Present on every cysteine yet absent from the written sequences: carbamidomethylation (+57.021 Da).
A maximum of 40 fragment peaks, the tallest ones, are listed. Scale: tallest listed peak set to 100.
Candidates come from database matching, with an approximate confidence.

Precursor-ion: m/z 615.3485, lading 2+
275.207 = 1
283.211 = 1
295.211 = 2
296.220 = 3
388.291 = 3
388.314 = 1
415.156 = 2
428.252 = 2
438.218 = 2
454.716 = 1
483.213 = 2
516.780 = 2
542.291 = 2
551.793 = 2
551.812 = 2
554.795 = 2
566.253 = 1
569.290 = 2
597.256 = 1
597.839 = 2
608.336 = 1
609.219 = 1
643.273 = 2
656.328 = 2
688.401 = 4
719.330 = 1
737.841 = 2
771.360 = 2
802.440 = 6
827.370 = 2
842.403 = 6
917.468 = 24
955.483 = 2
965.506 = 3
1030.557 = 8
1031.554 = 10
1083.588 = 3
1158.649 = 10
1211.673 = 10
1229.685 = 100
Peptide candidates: {"AKLDNNADLKK": "99%"}
PTMs: none; Calculated mass: 1228.6776 Da; Precursor error: +4.0 ppm; Backbone bonds with an ion: 9 of 10; Source protein: Isocitrate dehydrogenase [NADP] (BruAb1_1204, Q57CU2); Location: 342-352; Precursor neutral mass: 1228.682 Da; Stretches of unproven order: A7-D8
Assigned peaks:
275.207 = 1 "y2"
283.211 = 1 "?"
295.211 = 2 "b3-H2O"
296.220 = 3 "?"
388.291 = 3 "y3"
388.314 = 1 "?"
415.156 = 2 "DNNA internal"
428.252 = 2 "b4"
438.218 = 2 "?"
454.716 = 1 "?"
483.213 = 2 "?"
516.780 = 2 "?"
542.291 = 2 "b5"
551.793 = 2 "?"
551.812 = 2 "?"
554.795 = 2 "?"
566.253 = 1 "?"
569.290 = 2 "?"
597.256 = 1 "?"
597.839 = 2 "?"
608.336 = 1 "?"
609.219 = 1 "?"
643.273 = 2 "?"
656.328 = 2 "b6"
688.401 = 4 "y6"
719.330 = 1 "?"
737.841 = 2 "?"
771.360 = 2 "?"
802.440 = 6 "y7"
827.370 = 2 "?"
842.403 = 6 "b8"
917.468 = 24 "y8"
955.483 = 2 "b9"
965.506 = 3 "?"
1030.557 = 8 "y9"
1031.554 = 10 "y9 13C"
1083.588 = 3 "b10"
1158.649 = 10 "y10"
1211.673 = 10 "?"
1229.685 = 100 "p"

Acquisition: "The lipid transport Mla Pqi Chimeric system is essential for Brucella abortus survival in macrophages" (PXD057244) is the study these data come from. The origin of the sample is Brucella abortus. Conditions of this sample: material: cell lysate; extract: Strep-tag affinity pull-down of MpcA (MagStrep XT beads). Enzyme used for proteolysis: trypsin. Mass spectrometer used: timsTOF Pro.